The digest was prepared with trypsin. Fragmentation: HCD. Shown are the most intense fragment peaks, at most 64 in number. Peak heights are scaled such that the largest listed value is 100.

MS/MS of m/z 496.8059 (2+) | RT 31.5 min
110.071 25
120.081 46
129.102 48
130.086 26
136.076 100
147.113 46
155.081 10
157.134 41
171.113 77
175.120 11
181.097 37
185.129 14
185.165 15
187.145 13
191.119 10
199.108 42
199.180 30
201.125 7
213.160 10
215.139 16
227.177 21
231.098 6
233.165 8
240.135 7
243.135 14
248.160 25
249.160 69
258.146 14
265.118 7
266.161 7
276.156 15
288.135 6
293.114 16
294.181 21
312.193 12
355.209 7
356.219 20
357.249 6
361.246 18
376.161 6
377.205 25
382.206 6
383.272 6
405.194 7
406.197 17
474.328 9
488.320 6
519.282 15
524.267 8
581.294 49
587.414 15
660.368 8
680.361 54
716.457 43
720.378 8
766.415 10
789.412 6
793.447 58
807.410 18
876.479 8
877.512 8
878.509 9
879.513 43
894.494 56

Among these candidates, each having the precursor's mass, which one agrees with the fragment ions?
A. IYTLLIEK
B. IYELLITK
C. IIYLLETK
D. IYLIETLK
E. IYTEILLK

B fits best.

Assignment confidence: high, 99%
Marked peaks: 129.102 = y1-H2O; 130.086 = y1-NH3; 136.076 = Y immonium; 147.113 = y1; 248.160 = y2; 249.160 = a2; 356.219 = int(ELL); 361.246 = y3; 406.197 = b3; 474.328 = y4; 519.282 = b4; 587.414 = y5; 716.457 = y6; 879.513 = y7